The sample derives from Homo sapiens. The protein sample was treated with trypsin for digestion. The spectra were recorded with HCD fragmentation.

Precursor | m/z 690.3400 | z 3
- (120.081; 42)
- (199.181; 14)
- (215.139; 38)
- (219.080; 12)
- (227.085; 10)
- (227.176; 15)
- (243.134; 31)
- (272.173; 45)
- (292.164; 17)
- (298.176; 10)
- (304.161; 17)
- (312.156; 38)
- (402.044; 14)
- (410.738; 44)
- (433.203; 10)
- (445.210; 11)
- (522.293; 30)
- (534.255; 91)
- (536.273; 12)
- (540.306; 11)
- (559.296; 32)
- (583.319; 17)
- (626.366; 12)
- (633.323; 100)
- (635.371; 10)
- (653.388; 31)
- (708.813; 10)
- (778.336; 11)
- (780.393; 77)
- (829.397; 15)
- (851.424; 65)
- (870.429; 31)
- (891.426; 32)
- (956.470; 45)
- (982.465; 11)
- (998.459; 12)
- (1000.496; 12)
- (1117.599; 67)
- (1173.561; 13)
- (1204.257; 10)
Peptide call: EISPLLSMEAM[Oxidation]AFVTEER
Confidence: 80%
Next best: EISPLLSM[Oxidation]EAMAFVTEER (confidence 20%)
Positional isomers that this scan does not fully resolve.
Protein match: Short transient receptor potential channel 4-associated protein (TRPC4AP, Q8TEL6); Position in protein: 100-117; Measured neutral mass: 2067.998 Da
Explained peaks, assuming the first: 304.16 y(2)+ | 433.20 y(3)+ | 534.26 y(4)+ | 633.32 y(5)+ | 780.39 y(6)+ | 851.42 y(7)+ | 998.46 y(8)+ | 708.81 y(12)++ | 870.43 y(15)++ | 243.13 b(2)+ | 540.31 b(5)+ | 653.39 b(6)+ | 1000.50 b(9)+ | 312.16 b(3)-H2O+ | 522.29 b(5)-H2O+ | 635.37 b(6)-H2O+ | 215.14 a(2)+ | 199.18 int(LL-CO) | 219.08 int(SM) | 227.18 int(LL) | 298.18 int(ISP) | 120.08 imm(F)